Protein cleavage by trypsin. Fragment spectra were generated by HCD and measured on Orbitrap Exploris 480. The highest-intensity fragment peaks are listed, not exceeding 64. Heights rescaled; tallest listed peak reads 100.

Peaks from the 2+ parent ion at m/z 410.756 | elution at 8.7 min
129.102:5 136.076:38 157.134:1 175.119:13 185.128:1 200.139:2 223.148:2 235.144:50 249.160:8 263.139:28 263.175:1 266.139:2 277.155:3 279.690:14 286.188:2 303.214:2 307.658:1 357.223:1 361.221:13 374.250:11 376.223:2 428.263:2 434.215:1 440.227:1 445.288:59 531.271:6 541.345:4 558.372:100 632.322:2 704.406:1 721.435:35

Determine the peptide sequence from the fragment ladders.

A precursor at m/z 410.756 with charge 2+ means a neutral mass of 819.497 Da.

y series, C-terminal residue first, counted from water plus a proton (19.018):
y1 175.119: +156.101 = R
y2 303.214: +128.095 = K
y3 374.250: +71.036 = A
y4 445.288: +71.038 = A
y5 558.372: +113.084 = L/I
y6 721.435: +163.063 = Y
Subtracting the last y ion from MH+: 99.07 = V

b ladder (N-terminus first), start = proton (1.007):
b2 263.139: +262.132 = a gap (could be V + Y, in either order)
b3 376.223: +113.084 = L/I

The match is the peptide VYIAAKR. Its calculated mass is 819.497 Da. The steps do not tell L from I, so the letters chosen there are not shown by the ladders.

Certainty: confident, 99%
Annotated peaks: imm Y 136.08 | internal IA-CO 157.13 | y1 175.12 | internal IA 185.13 | internal AK 200.14 | y4^2+ 223.15 | a2 235.14 | internal YI-CO 249.16 | b2 263.14 | internal YI 277.16 | y5^2+ 279.69 | y2-NH3 286.19 | y2 303.21 | y3-NH3 357.22 | y6^2+ 361.22 | y3 374.25 | b3 376.22 | y4-NH3 428.26 | y4 445.29 | y5-NH3 541.35 | y5 558.37 | y6-NH3 704.41 | y6 721.44